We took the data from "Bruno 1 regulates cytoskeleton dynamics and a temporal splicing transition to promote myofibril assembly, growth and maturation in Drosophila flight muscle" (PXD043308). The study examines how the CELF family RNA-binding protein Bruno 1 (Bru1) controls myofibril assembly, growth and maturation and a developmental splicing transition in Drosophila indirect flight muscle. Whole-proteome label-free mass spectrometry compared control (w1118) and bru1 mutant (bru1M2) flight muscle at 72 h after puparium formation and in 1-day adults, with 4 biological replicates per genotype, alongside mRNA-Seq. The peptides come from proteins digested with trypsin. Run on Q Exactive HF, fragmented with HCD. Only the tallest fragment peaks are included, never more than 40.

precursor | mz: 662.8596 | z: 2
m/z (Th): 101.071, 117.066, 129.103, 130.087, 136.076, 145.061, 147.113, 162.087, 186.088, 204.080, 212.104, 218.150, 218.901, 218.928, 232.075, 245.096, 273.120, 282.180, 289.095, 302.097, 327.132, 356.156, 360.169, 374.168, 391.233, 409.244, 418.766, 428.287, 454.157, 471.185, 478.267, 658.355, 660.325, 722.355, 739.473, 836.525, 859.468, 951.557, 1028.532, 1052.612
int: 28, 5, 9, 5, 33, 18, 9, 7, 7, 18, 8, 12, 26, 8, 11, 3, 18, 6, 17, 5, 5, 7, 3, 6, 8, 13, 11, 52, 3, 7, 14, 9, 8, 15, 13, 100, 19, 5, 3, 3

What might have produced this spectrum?
SGQTDPPTIPIAK
Reliability: 0.99

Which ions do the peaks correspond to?
101.071: immonium Q | 117.066: a2 | 129.103: y1-18 | 130.087: y1-17 | 145.061: b2 | 147.113: y1 | 186.088: int GQ | 218.150: y2 | 273.120: b3 | 282.180: int PIA | 356.156: b4-18 | 374.168: b4 | 409.244: int PPTI | 418.766: y8^2 | 428.287: y4 | 471.185: b5-18 | 739.473: y7 | 836.525: y8 | 951.557: y9

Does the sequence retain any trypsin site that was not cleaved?
Count: 0.